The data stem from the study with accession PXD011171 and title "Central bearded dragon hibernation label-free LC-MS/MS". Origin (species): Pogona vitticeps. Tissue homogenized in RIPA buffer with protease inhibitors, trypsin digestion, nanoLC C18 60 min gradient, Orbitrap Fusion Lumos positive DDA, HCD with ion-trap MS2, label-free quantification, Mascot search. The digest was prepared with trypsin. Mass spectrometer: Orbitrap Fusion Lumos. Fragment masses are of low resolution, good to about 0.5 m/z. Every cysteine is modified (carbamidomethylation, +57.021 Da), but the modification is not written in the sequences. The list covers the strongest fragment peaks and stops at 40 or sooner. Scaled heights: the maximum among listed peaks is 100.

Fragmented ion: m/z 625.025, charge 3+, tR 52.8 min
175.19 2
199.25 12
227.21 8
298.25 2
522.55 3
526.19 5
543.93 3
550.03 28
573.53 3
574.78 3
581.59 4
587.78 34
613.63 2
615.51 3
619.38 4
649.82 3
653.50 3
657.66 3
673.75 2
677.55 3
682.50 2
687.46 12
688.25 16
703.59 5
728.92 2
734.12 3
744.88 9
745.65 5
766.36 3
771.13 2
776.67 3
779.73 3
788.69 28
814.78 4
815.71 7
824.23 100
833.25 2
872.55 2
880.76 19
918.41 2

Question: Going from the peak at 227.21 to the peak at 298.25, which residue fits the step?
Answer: The two peaks differ by 71.04; this matches alanine (A), residue mass 71.04.

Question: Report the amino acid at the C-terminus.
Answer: It is arginine (R).

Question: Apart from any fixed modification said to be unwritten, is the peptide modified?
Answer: No, none to report.

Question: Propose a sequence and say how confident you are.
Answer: ILASDKPYILADELRR
Conf.: 99%

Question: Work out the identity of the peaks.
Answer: y1 at 175.19; a2 at 199.25; b2 at 227.21; b3 at 298.25; y14+++ at 550.03; y4 at 573.53; y9++ at 574.78; y15+++ at 587.78; y11++ at 687.46; y5 at 688.25; y12++ at 744.88; y13++ at 788.69; y14++ at 824.23; y7 at 872.55; y15++ at 880.76

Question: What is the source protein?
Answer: Alpha-actinin-2 isoform X1 (ACTN2, A0A6J0T6C4), residues 838 to 853.

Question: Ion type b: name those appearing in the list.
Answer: b2 and b3.

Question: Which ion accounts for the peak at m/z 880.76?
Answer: The ion y15++ gives the peak at m/z 880.76; it corresponds to the last 15 residues (LASDKPYILADELRR), charge 2+.